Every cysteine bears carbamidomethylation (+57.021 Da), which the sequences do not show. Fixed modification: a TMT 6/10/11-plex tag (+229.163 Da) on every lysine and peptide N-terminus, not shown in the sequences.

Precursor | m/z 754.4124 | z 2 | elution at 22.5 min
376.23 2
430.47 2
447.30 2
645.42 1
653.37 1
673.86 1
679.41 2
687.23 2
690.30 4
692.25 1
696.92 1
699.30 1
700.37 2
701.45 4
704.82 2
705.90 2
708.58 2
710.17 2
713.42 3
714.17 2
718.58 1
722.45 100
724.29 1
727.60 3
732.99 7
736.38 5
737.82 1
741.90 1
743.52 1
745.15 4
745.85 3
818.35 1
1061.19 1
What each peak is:
m/z 376.23: y1
m/z 447.30: y2
Shortlist:
1. AEM[Oxidation]LQNEAK	90%
PTMs: oxidation on M3
Formula: C58[13C]8H112N14[15N]2O21S
Monoisotopic mass: 1506.8118 Da
Intensity explained: 2%
Cleavages seen: 2 of 8
Protein: Laminin subunit beta-1 (LAMB1, P07942)
Species: Homo sapiens

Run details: Biological source: Homo sapiens. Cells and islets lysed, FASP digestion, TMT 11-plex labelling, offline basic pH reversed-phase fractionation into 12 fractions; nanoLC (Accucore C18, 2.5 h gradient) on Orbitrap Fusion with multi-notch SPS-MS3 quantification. Sample conditions: run type: fraction series; material: hiPSC-derived pancreatic endocrine cells and adult pancreatic islets (mixed in TMT pool); extract: basic pH reversed-phase peptide fraction. Peptides were produced with trypsin as the protease. Tandem mass spectra were obtained on Orbitrap Fusion by means of CID fragmentation. Fragments were measured at unit resolution, so match them within 0.5 m/z.